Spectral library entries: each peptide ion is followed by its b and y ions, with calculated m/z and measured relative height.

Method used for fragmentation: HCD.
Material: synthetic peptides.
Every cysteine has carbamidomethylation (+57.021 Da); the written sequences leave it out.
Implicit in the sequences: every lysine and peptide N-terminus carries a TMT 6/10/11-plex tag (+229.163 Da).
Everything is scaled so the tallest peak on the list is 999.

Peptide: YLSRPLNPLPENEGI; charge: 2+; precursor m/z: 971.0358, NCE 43
    132.102 (130) (y1)
    189.123 (90) (y2)
    318.166 (30) (y3)
    393.234 (829) (b1)
    432.209 (50) (y4)
    506.318 (599) (b2)
    537.319 (799) (b7²⁺)
    585.845 (999) (b8²⁺)
    593.350 (280) (b3)
    642.387 (370) (b9²⁺)
    658.304 (280) (y6)
    690.914 (70) (b10²⁺)
    749.451 (200) (b4)
    755.435 (150) (b11²⁺)
    771.388 (20) (y7)
    812.456 (90) (b12²⁺)
    846.503 (50) (b5)
    868.441 (20) (y8)
    876.978 (30) (b13²⁺)
    905.488 (20) (b14²⁺)
    959.588 (90) (b6)
    1073.630 (330) (b7)
    1170.683 (110) (b8)
    1283.767 (90) (b9)
    1435.754 (50) (y13)
    1509.863 (10) (b11)
    1548.838 (40) (y14)

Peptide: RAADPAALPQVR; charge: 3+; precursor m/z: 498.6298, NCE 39
    175.119 (60) (y1)
    193.639 (20) (b1²⁺)
    229.158 (20) (b2²⁺)
    250.153 (20) (y4²⁺)
    264.676 (40) (b3²⁺)
    274.187 (10) (y2)
    322.190 (999) (b4²⁺)
    370.716 (30) (b5²⁺)
    402.246 (10) (y3)
    406.235 (40) (b6²⁺)
    441.753 (60) (b7²⁺)
    498.295 (60) (b8²⁺)
    499.299 (160) (y4)
    528.346 (10) (b3)
    612.383 (30) (y5)
    643.372 (40) (b4)
    683.420 (50) (y6)
    754.457 (20) (y7)
    851.510 (270) (y8)
    882.500 (20) (b7)

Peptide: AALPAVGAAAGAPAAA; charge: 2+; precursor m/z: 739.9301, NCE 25
    161.092 (20) (y2)
    232.129 (30) (y3)
    329.182 (999) (y4)
    372.244 (10) (b2)
    400.219 (50) (y5)
    457.241 (30) (y6)
    485.328 (100) (b3)
    528.278 (30) (y7)
    599.315 (10) (y8)
    653.418 (50) (b5)
    752.487 (100) (b6)
    809.508 (40) (b7)
    880.545 (80) (b8)
    951.582 (90) (b9)
    1022.620 (120) (b10)
    1079.641 (100) (b11)
    1150.678 (649) (b12)

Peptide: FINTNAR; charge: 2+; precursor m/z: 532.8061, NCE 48
    175.119 (909) (y1)
    246.156 (190) (y2)
    360.199 (90) (y3)
    377.239 (999) (b1)
    461.247 (90) (y4)
    490.323 (539) (b2)
    575.290 (100) (y5)
    604.366 (450) (b3)
    688.374 (110) (y6)
    705.413 (100) (b4)
    819.456 (40) (b5)

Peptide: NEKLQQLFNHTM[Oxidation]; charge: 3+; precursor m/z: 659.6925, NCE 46
    166.053 (190) (y1)
    267.101 (140) (y2)
    344.213 (110) (b1)
    404.160 (30) (y3)
    415.760 (280) (b3²⁺)
    472.302 (310) (b4²⁺)
    473.256 (140) (b2)
    536.332 (689) (b5²⁺)
    600.361 (999) (b6²⁺)
    656.903 (300) (b7²⁺)
    730.437 (70) (b8²⁺)
    787.459 (100) (b9²⁺)
    830.514 (50) (b3)
    943.598 (30) (b4)
    1071.656 (30) (b5)
    1199.715 (20) (b6)

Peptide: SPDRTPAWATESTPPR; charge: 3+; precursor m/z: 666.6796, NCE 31
    175.119 (999) (y1)
    272.172 (171) (y2)
    317.202 (228) (b1)
    343.195 (143) (b4²⁺)
    369.224 (400) (y3)
    393.719 (257) (b5²⁺)
    470.272 (114) (y4)
    477.764 (200) (b7²⁺)
    529.282 (457) (b3)
    557.304 (514) (y5)
    570.804 (114) (b8²⁺)
    606.322 (428) (b9²⁺)
    656.846 (171) (b10²⁺)
    686.347 (143) (y6)
    721.367 (714) (b11²⁺)
    735.378 (856) (y13²⁺)
    764.883 (314) (b12²⁺)
    787.394 (428) (y7)
    815.407 (771) (b13²⁺)
    841.418 (514) (y15²⁺)
    858.432 (400) (y8)
    912.460 (485) (b15²⁺)
    1044.511 (228) (y9)
    1212.601 (342) (y11)
    1313.648 (143) (y12)

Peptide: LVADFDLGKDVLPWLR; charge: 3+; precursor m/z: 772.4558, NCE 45
    175.119 (829) (y1)
    288.203 (120) (y2)
    343.254 (999) (b1)
    442.323 (460) (b2)
    474.282 (70) (y3)
    513.360 (180) (b3)
    571.335 (519) (y4)
    628.387 (699) (b4)
    656.901 (40) (y9²⁺)
    684.419 (170) (y5)
    709.426 (40) (b9²⁺)
    713.443 (90) (y10²⁺)
    766.940 (569) (b10²⁺)
    775.455 (100) (b5)
    783.488 (669) (y6)
    816.474 (100) (b11²⁺)
    844.490 (30) (y12²⁺)
    873.016 (30) (b12²⁺)
    890.482 (549) (b6)
    898.515 (130) (y7)
    902.004 (10) (y13²⁺)
    1003.566 (70) (b7)
    1060.588 (70) (b8)
    1312.794 (60) (y9)
    1425.878 (40) (y10)
    1532.872 (40) (b10)
    1687.973 (10) (y12)